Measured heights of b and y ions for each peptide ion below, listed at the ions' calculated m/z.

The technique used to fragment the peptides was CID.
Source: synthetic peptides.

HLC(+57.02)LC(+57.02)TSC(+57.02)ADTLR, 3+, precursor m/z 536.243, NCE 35
(175.119 : 26) = y1
(262.636 : 77) = b4 2+
(288.203 : 51) = y2
(342.651 : 51) = b5 2+
(368.176 : 154) = y6 2+
(389.251 : 102) = y3
(393.175 : 102) = b6 2+
(411.181 : 128) = b3
(436.691 : 154) = b7 2+
(462.216 : 230) = y8 2+
(504.278 : 307) = y4
(516.707 : 154) = b8 2+
(524.265 : 999) = b4
(552.225 : 128) = b9 2+
(575.315 : 384) = y5
(609.739 : 77) = b10 2+
(660.263 : 77) = b11 2+
(678.789 : 26) = y11 2+
(684.296 : 102) = b5
(716.805 : 154) = b12 2+
(735.345 : 410) = y6
(785.343 : 128) = b6
(822.377 : 128) = y7
(872.375 : 51) = b7
(923.425 : 77) = y8

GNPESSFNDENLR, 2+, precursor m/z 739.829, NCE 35
(398.167 : 20) = b4
(402.246 : 20) = y3
(485.199 : 20) = b5
(531.289 : 30) = y4
(572.231 : 10) = b6
(646.315 : 70) = y5
(654.297 : 999) = y11 2+
(719.299 : 20) = b7
(760.358 : 90) = y6
(907.427 : 80) = y7
(948.369 : 10) = b9
(994.459 : 90) = y8
(1081.491 : 120) = y9
(1210.533 : 20) = y10
(1304.539 : 10) = b12
(1307.586 : 20) = y11

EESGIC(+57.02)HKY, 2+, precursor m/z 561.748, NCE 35
(182.081 : 70) = y1
(259.092 : 90) = b2
(310.176 : 440) = y2
(360.679 : 30) = y5 2+
(389.189 : 110) = y6 2+
(403.146 : 20) = b4
(432.705 : 999) = y7 2+
(447.235 : 230) = y3
(471.211 : 549) = b8 2+
(497.227 : 210) = y8 2+
(516.230 : 80) = b5
(607.266 : 609) = y4
(676.261 : 20) = b6
(720.350 : 80) = y5
(777.371 : 200) = y6
(813.320 : 160) = b7
(864.403 : 480) = y7
(941.415 : 80) = b8

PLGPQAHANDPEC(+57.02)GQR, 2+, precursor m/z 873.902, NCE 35
(360.199 : 10) = y3
(493.277 : 10) = b5
(520.230 : 60) = y4
(564.314 : 40) = b6
(701.373 : 80) = b7
(740.323 : 110) = y13 2+
(746.325 : 999) = y6
(768.834 : 320) = y14 2+
(772.410 : 70) = b8
(825.376 : 50) = y15 2+
(861.352 : 30) = y7
(886.453 : 20) = b9
(975.395 : 70) = y8
(1001.480 : 689) = b10
(1046.432 : 140) = y9
(1183.491 : 130) = y10
(1227.575 : 40) = b12
(1254.528 : 50) = y11
(1572.686 : 20) = b15